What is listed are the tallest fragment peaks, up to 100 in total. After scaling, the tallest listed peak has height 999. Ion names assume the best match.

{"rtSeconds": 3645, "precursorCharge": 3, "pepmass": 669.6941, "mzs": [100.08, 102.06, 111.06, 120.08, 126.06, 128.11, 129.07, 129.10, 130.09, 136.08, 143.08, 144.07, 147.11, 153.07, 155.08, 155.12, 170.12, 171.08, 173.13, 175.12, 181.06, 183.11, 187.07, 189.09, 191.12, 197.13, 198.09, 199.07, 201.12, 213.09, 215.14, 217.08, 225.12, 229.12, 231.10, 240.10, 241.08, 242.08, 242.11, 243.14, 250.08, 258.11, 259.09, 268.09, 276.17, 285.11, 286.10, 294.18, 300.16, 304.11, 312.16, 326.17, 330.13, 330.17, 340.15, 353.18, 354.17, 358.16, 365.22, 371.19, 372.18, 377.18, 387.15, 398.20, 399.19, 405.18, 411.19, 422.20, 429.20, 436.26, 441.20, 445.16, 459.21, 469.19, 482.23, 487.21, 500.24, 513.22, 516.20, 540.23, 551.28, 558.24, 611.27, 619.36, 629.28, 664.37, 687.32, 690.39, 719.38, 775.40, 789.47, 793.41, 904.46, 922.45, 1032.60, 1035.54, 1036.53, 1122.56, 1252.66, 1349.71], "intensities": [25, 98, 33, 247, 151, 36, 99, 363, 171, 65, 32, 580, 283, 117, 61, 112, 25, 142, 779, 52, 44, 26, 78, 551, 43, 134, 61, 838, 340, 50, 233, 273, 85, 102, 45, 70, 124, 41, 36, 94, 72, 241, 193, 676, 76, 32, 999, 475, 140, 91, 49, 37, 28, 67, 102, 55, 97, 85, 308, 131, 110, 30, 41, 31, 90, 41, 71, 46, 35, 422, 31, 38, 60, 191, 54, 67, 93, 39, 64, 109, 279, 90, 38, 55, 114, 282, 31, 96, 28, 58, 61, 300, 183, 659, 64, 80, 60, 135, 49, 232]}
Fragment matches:
175.12 → y1 +R
619.36 → y5
690.39 → y6 +A
789.47 → y7 +V
1032.60 → y9 +KD
1252.66 → y11 +GY
1349.71 → y12 +P
243.14 → b2 +EI
371.19 → b3 +Q
225.12 → b2-H2O
353.18 → b3-H2O
354.17 → b3-NH3
441.20 → b4-NH3
102.06 → a1
215.14 → a2
136.08 → Y immonium
Leading candidate: EIQSISPGYKDVASLIMR (prob. 90%)
Modified residues: none
Chemical formula: C88H147N23O28S
Calculated monoisotopic mass: 2006.0507 Da
Error: +4.9 ppm

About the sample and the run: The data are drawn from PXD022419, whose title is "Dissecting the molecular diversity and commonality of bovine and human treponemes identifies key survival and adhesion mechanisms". Recorded for this sample: material: cell pellet. Digestion protease: trypsin. Spectra were acquired on Q Exactive.